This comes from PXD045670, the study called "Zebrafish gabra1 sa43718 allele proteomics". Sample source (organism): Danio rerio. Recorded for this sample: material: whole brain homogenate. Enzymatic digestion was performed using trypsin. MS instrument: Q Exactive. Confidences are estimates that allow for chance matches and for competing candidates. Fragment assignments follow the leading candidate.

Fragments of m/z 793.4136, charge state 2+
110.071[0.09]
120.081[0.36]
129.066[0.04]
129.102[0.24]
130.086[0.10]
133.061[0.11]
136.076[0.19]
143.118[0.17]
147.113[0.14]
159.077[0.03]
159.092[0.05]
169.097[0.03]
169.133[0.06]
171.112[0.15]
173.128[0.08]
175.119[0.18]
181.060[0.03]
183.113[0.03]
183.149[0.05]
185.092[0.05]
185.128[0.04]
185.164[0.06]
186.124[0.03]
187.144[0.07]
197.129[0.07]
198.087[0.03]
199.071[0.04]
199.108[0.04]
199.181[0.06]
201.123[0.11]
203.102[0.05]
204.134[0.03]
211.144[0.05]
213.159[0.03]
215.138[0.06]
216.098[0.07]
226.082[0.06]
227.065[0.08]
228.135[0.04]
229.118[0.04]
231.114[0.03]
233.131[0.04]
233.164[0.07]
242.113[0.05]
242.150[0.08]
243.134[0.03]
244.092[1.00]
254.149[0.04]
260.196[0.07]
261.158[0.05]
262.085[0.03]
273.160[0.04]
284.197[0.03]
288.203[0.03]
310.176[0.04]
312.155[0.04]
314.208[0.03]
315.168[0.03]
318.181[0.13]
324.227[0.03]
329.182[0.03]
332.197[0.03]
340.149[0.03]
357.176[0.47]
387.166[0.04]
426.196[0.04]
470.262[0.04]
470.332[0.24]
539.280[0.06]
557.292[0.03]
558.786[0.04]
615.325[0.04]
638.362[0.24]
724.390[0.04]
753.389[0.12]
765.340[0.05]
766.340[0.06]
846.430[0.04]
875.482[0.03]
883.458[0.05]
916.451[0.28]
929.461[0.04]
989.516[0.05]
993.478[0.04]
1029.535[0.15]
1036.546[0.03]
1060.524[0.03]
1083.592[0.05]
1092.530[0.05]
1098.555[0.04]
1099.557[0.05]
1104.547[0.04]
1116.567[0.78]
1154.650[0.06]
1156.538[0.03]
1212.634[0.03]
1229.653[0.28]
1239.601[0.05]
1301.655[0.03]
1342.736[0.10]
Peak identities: y1 at 175.119, y5 at 638.362, y6 at 753.389, y7 at 916.451, y8 at 1029.535, y9 at 1116.567, y9^2 at 558.786, y10 at 1229.653, y10^2 at 615.325, y11 at 1342.736, b2 at 244.092, b3 at 357.176, b4 at 470.262, b5 at 557.292, y9-H2O at 1098.555, y10-NH3 at 1212.634, b2-H2O at 226.082, b2-NH3 at 227.065, b3-NH3 at 340.149, b5-H2O at 539.280, a2 at 216.098, a3 at 329.182, internal-IS-CO at 173.128, internal-IS-H2O at 183.113, internal-IS at 201.123, internal-QL at 242.150, internal-LIS at 314.208, immonium F at 120.081, immonium Y at 136.076, y9-H2O isotope at 1099.557
Sequences that fit:
- DQLISLYDSFTKR 99%
Modifications: none
Chemical formula: C71H112N18O23
Calculated mass: 1584.8148 Da
Error: -1.3 ppm
Intensity explained: 56%
Backbone bonds with an ion: 8 of 12